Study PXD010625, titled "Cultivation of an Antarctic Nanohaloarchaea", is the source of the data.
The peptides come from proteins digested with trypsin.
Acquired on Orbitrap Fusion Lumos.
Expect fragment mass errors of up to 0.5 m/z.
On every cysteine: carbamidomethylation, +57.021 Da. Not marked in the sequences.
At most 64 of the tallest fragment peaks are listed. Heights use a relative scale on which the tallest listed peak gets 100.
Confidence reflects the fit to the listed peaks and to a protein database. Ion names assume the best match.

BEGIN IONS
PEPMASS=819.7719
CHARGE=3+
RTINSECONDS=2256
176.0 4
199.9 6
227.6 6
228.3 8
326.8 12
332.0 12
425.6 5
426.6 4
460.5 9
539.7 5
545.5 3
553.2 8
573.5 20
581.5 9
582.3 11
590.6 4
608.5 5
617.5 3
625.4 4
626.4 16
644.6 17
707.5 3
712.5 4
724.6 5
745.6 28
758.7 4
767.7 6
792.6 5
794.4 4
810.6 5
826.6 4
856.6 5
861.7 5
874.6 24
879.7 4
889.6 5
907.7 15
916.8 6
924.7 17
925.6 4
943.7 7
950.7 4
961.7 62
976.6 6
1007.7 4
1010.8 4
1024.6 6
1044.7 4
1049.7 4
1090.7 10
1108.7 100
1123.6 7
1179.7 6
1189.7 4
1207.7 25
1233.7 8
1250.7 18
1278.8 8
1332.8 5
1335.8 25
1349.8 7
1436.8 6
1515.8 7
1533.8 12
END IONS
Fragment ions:
425.6	b(4)
460.5	y(4)
539.7	b(5)
573.5	y(5)
581.5	b(12)-H2O(2+)
590.6	b(12)(2+)
608.5	b(6)-H2O
644.6	y(6)
745.6	y(7)
767.7	y(15)(2+)
810.6	b(8)
856.6	y(8)-H2O
874.6	y(8)
916.8	y(18)(2+)
924.7	b(9)
925.6	b(9) iso1
961.7	y(9)
1090.7	y(10)-H2O
1108.7	y(10)
1179.7	b(12)
1189.7	y(11)-H2O
1207.7	y(11)
1233.7	b(13)-NH3
1250.7	b(13)
1278.8	y(12)
1335.8	y(13)
1349.8	b(14)
1436.8	y(14)
1533.8	y(15)
Sequences that fit:
  LLVVNSPSNPTGAVFSETALEGVR (very strong, 99%)
Modified residues: none
Formula: C108H177N29O36
Theoretical neutral mass: 2456.2911 Da
Precursor mass error: +1.1 ppm
Cleavages seen: 16 of 23
Precursor neutral mass: 2456.294 Da
Order taken from the database: L1-V4, P7-S8, E21-R24